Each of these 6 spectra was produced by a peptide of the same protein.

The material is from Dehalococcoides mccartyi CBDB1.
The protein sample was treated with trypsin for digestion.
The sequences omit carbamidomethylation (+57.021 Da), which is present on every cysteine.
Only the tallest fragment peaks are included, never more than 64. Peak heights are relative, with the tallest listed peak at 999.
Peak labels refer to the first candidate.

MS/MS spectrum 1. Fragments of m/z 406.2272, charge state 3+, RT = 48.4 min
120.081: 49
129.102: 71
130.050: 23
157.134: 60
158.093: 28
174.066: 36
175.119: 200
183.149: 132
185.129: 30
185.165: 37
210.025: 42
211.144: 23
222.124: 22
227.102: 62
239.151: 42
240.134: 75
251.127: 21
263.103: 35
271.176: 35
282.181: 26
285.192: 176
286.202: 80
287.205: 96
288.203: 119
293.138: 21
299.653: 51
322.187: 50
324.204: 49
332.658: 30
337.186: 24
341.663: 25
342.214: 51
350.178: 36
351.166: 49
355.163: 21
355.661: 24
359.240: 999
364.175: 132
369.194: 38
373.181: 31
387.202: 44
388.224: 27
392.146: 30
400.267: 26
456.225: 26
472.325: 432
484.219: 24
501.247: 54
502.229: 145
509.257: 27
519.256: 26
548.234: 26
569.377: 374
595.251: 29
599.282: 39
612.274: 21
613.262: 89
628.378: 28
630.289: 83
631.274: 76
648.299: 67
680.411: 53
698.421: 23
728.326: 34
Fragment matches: 175.12 y1 +R | 288.20 y2 +I | 359.24 y3 +A | 472.33 y4 +I | 569.38 y5 +P | 285.19 y5^2 | 698.42 y6 +E | 519.26 b4 | 648.30 b5 +E | 373.18 b6^2 +P | 158.09 y1-17 | 271.18 y2-17 | 342.21 y3-17 | 680.41 y6-18 | 239.15 b2-18 | 240.13 b2-17 | 120.08 b2-18^2 | 387.20 b3-17 | 501.25 b4-18 | 502.23 b4-17 | 251.13 b4-18^2 | 630.29 b5-18 | 631.27 b5-17 | 728.33 b6-17 | 364.18 b6-18^2 | 157.13 int IA-28 | 183.15 int PI-28 | 185.13 int IA | 211.14 int PI | 227.10 int EP | 263.10 int FD | 282.18 int PIA | 392.15 int FDE
Rank 1: QKFDEPIAIR (99%)

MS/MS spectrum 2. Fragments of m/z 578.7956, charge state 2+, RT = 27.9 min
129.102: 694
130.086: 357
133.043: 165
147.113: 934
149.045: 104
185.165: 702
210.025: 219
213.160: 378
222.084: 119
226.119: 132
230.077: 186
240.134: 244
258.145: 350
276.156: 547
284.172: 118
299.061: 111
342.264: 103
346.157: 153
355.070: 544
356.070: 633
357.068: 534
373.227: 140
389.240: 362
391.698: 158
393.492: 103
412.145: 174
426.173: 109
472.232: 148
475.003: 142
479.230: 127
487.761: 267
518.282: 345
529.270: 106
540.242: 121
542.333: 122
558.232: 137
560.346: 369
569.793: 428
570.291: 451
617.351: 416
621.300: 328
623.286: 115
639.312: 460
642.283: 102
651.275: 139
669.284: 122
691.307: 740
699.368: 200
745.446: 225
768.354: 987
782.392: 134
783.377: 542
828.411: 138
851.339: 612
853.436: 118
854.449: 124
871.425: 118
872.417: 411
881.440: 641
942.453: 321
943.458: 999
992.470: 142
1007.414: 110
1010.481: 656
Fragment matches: 147.11 y1 +K | 276.16 y2 +E | 389.24 y3 +I | 518.28 y4 +E | 617.35 y5 +V | 745.45 y6 +K | 373.23 y6^2 | 487.76 y9^2 +GGD | 412.15 b5 | 540.24 b6 +K | 639.31 b7 +V | 768.35 b8 +E | 881.44 b9 +I | 1010.48 b10 +E | 129.10 y1-18 | 130.09 y1-17 | 258.15 y2-18 | 621.30 b7-18 | 992.47 b10-18 | 853.44 a9 | 569.79 precursor-18^2 | 230.08 int GGD | 570.29 precursor-18^2+i
Rank 1: [Gln->pyro-Glu]-QAGGDKVEIEK (99%)

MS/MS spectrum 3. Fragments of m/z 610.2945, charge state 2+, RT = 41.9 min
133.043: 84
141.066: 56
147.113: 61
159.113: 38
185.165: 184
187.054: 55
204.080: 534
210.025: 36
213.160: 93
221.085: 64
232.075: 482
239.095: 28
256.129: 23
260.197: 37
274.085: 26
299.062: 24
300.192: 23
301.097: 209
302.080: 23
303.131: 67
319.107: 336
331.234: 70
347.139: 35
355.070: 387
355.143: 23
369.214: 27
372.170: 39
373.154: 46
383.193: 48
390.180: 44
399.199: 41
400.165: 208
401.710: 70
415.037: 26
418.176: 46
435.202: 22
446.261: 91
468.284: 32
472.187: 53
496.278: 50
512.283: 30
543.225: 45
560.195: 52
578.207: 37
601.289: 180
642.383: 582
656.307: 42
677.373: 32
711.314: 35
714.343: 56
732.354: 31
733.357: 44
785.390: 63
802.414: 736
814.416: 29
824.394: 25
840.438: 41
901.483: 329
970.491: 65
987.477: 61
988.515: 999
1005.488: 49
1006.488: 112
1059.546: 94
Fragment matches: 147.11 y1 +K | 260.20 y2 +I | 331.23 y3 +A | 446.26 y4 +D | 642.38 y6 +PV | 802.41 y7 +C | 401.71 y7^2 | 901.48 y8 +V | 988.52 y9 +S | 1059.55 y10 +A | 232.08 b2 +CA | 319.11 b3 +S | 418.18 b4 +V | 578.21 b5 +C | 785.39 y7-17 | 301.10 b3-18 | 400.17 b4-18 | 560.20 b5-18 | 133.04 a1 | 204.08 a2 | 390.18 a4 | 601.29 precursor-18^2 | 347.14 int SVC | 383.19 int PVDA | 472.19 int CPVD | 496.28 int PVDAI
Rank 1: CASVCPVDAIK (99%)

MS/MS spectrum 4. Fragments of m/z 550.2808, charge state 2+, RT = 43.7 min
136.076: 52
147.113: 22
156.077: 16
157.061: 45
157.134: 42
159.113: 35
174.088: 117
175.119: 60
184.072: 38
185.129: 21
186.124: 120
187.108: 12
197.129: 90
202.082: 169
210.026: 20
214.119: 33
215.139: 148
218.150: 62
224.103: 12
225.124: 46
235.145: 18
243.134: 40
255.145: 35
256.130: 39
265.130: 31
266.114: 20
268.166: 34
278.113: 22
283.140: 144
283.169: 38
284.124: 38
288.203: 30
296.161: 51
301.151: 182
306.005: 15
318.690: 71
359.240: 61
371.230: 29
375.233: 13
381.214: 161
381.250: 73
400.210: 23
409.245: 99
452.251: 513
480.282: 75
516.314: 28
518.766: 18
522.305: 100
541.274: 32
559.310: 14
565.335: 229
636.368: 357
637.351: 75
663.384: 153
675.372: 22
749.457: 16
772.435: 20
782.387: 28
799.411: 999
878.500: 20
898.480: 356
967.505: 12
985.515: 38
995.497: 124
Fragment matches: 175.12 y1 +R | 288.20 y2 +I | 359.24 y3 +A | 522.31 y4 +Y | 799.41 y6 +YN | 400.21 y6^2 | 898.48 y7 +V | 985.52 y8 +S | 202.08 b2 +NS | 301.15 b3 +V | 782.39 y6-17 | 967.51 y8-18 | 184.07 b2-18 | 283.14 b3-18 | 284.12 b3-17 | 174.09 a2 | 541.27 precursor-18^2 | 157.13 int AI-28 | 159.11 int SV-28 | 185.13 int AI | 187.11 int SV | 278.11 int YN | 136.08 immonium Y
Rank 1: NSVYNYAIR (99%)

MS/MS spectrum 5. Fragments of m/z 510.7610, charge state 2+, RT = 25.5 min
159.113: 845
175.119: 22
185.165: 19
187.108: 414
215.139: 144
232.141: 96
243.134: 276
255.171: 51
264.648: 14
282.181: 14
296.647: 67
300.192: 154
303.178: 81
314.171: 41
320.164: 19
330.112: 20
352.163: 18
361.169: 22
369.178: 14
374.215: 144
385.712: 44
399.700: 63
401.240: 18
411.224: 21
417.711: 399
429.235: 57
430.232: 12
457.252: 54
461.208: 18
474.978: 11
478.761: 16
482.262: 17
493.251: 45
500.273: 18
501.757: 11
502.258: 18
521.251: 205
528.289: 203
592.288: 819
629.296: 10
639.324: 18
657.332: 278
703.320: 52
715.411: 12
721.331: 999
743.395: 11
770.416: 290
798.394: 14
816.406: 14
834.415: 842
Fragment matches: 175.12 y1 +R | 232.14 y2 +G | 303.18 y3 +A | 374.22 y4 +A | 521.25 y5 +M[Oxidation] | 592.29 y6 +A | 296.65 y6^2 | 721.33 y7 +E | 361.17 y7^2 | 834.42 y8 +I | 417.71 y8^2 | 187.11 b2 +SV | 300.19 b3 +I | 429.24 b4 +E | 500.27 b5 +A | 457.25 y5-64 | 528.29 y6-64 | 264.65 y6-64^2 | 657.33 y7-64 | 703.32 y7-18 | 352.16 y7-18^2 | 770.42 y8-64 | 816.41 y8-18 | 385.71 y8-64^2 | 282.18 b3-18 | 411.22 b4-18 | 482.26 b5-18 | 629.30 b6-18 | 159.11 a2 | 401.24 a4 | 478.76 precursor-64^2 | 501.76 precursor-18^2 | 215.14 int IE-28 | 243.13 int IE | 314.17 int IEA | 461.21 int IEAM[Oxidation]
Rank 1: SVIEAM[Oxidation]AAGR (99%)

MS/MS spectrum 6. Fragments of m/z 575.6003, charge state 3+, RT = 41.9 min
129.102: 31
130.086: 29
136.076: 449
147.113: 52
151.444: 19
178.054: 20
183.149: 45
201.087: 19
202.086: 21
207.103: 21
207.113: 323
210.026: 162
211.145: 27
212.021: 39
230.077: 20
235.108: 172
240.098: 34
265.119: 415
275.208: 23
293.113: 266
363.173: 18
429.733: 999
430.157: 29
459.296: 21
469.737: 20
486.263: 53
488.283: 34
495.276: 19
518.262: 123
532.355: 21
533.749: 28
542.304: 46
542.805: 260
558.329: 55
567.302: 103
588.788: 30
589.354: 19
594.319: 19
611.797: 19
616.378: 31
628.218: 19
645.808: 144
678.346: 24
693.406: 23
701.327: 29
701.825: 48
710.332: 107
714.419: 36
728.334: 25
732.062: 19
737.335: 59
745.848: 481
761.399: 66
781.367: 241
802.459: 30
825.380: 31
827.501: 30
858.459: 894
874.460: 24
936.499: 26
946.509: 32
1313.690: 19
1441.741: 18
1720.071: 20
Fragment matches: 147.11 y1 +K | 488.28 y4 +NNL | 616.38 y5 +K | 802.46 y6 +W | 946.51 y8 +GS | 588.79 y10^2 +DD | 645.81 y11^2 +N | 710.33 y12^2 +E | 745.85 y13^2 +A | 781.37 y14^2 +A | 235.11 b2 +YA | 129.10 y1-18 | 130.09 y1-17 | 701.33 y12-18^2 | 737.34 y13-17^2 | 207.11 a2 | 430.16 int AEND | 136.08 immonium Y | 701.83 y12-18^2+i
Rank 1: YAAENDDGSWKNNLK (99%)

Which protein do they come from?
Pyridine nucleotide-disulphide oxidoreductase family protein (cbdbA143, A0A916KLI9).

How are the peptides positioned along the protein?
CASVCPVDAIK (47-57), QKFDEPIAIR (127-136), YAAENDDGSWKNNLK (141-155), SVIEAMAAGR (433-442), QAGGDKVEIEK (490-500), NSVYNYAIR (572-580).

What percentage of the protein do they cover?
Covered residues: 66/600 (11%).